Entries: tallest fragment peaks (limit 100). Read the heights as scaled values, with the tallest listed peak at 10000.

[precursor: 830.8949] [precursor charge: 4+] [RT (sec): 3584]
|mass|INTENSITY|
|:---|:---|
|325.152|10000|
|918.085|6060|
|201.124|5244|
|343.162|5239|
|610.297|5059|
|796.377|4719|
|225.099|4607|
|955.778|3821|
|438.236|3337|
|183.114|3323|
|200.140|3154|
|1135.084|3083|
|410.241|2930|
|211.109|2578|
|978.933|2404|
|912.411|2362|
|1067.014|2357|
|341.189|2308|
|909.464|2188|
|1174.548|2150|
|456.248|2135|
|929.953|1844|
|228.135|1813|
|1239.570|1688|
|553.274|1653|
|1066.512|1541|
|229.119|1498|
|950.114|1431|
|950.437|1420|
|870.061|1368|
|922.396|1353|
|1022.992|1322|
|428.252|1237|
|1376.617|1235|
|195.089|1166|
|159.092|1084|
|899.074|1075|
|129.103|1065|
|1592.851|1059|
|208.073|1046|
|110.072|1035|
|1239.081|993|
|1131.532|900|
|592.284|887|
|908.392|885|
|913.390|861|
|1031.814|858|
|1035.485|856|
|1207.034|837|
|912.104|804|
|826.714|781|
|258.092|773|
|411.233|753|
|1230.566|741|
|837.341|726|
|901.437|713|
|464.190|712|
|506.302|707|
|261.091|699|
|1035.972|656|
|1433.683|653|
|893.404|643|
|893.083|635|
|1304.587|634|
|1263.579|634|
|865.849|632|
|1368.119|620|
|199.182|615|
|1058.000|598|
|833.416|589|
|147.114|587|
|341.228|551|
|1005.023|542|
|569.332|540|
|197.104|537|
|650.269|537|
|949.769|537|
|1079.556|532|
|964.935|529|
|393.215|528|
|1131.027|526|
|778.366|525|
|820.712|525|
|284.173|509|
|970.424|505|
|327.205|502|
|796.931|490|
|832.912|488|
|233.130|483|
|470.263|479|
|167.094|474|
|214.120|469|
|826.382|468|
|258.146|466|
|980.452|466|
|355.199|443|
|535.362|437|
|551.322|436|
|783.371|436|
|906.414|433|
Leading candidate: EVNLLGSMESESWGHRGEENGLLWGPDGHK
Estimated probability: 99%
Modified residues: none
Error: +5.7 ppm
Backbone bonds with an ion: 22 of 29
Precursor neutral mass: 3319.550 Da
Explained peaks:
147.114: y1
284.173: y2
553.274: y5
610.297: y6
796.377: y7
909.464: y8
1079.556: y10
832.912: y15²⁺
901.437: y16²⁺
929.953: y17²⁺
1022.992: y18²⁺
1066.512: y19²⁺
1131.027: y20²⁺
1174.548: y21²⁺
783.371: y21³⁺
1239.081: y22²⁺
826.382: y22³⁺
1304.587: y23²⁺
870.061: y23³⁺
899.074: y24³⁺
1376.617: y25²⁺
918.085: y25³⁺
229.119: b2
343.162: b3
456.248: b4
569.332: b5
955.778: b26³⁺
129.103: y1-H2O
592.284: y6-H2O
778.366: y7-H2O
1433.683: y13-H2O
1058.000: y19-NH3²⁺
1230.566: y22-NH3²⁺
1368.119: y25-NH3²⁺
211.109: b2-H2O
325.152: b3-H2O
438.236: b4-H2O
551.322: b5-H2O
201.124: a2
428.252: a4
167.094: int(GH-CO)
195.089: int(GH)
200.140: int(NL-CO)
214.120: int(VN)
228.135: int(NL)
258.146: int(LGS)
261.091: int(ME)
327.205: int(VNL)
110.072: H immonium
159.092: W immonium
826.714: y22³⁺ isotope
833.416: y15²⁺ isotope
1067.014: y19²⁺ isotope
1131.532: y20²⁺ isotope

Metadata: The sample was obtained from Homo sapiens. Fragmentation technique: HCD.